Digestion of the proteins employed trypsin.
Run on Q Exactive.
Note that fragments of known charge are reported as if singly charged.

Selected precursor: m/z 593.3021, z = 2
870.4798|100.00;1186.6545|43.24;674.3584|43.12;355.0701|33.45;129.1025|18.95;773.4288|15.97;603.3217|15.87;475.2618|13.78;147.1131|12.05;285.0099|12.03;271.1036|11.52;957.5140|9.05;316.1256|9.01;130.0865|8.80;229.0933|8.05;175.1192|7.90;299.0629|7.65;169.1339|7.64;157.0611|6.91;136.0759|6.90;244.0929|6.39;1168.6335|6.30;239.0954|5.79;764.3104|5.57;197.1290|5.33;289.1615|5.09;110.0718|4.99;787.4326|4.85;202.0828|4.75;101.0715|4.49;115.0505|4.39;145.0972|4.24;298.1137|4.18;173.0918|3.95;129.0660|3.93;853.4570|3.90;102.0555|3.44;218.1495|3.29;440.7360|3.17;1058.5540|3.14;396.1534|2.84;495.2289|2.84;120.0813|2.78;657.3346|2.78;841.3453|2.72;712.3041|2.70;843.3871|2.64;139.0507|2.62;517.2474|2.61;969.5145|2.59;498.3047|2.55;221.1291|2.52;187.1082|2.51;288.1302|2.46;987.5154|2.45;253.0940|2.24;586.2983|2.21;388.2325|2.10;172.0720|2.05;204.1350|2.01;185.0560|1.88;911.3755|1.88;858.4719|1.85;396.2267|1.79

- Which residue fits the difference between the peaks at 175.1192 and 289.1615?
  gap=114.0423; residue=asparagine (N); residue mass=114.0429

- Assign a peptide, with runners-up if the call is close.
  GGNSPVAQSVNR (99%)

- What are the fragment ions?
  y1 (175.1192) | y2 (289.1615) | y3 (388.2325) | y4 (475.2618) | y5 (603.3217) | y6 (674.3584) | y7 (773.4288) | y8 (870.4798) | y9 (957.5140) | b2 (115.0505) | b3 (229.0933) | b4 (316.1256) | y5-NH3 (586.2983) | y6-NH3 (657.3346) | y8-NH3 (853.4570) | b4-H2O (298.1137) | b5-NH3 (396.1534) | a4 (288.1302) | internal PV-CO (169.1339) | internal GN (172.0720) | internal SV (187.1082) | internal PV (197.1290) | internal NS (202.0828) | internal PVAQ (396.2267) | Q immonium (101.0715)